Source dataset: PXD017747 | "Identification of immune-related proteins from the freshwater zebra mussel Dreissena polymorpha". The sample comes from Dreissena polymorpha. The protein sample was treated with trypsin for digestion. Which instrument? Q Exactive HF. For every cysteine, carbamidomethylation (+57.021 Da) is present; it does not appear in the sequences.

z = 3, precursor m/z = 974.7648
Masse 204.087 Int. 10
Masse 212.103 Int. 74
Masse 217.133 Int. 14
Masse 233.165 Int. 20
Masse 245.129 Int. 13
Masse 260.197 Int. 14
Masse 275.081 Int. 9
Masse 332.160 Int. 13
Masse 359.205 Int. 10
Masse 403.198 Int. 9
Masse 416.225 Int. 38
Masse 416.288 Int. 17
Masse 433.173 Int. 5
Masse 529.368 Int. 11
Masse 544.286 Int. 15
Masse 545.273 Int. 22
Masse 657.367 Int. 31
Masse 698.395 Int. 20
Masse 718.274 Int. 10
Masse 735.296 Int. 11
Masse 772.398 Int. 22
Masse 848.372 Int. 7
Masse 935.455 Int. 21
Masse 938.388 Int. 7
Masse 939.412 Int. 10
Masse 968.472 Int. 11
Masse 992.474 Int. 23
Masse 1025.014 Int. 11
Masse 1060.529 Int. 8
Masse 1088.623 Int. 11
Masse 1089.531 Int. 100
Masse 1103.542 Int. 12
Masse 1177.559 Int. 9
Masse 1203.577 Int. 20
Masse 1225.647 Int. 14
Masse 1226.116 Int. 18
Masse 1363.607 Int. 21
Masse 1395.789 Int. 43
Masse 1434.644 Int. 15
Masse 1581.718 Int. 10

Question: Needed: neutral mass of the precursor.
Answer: Neutral mass = 3 × (m/z − 1.00728) = 2921.273 Da.

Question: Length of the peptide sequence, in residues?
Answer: Peptide length = 26 residues.

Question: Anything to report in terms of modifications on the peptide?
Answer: The answer is no.

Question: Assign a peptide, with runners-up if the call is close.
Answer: LDDNYNIGSFAMFACNPGYDLQGPSR [almost certain, 99%]

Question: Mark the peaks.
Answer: [(212.103, "internal NP"), (245.129, "y2-17"), (275.081, "internal CN"), (359.205, "y3"), (416.225, "y4"), (433.173, "internal PGYD"), (544.286, "y5"), (545.273, "y10(2+)"), (657.367, "y6"), (718.274, "b6-17"), (735.296, "b6"), (772.398, "y7"), (848.372, "b7"), (935.455, "y8"), (992.474, "y9"), (1089.531, "y10"), (1203.577, "y11"), (1363.607, "y12"), (1434.644, "y13"), (1581.718, "y14")]

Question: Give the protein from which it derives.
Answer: Sushi, von Willebrand factor type A, EGF and pentraxin domain-containing protein 1 (DPMN_153624, A0A9D4J685), residues 96 to 121.

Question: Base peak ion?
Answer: What appears at m/z 1089.531 is y10, namely the last 10 residues (PGYDLQGPSR), charge 1+.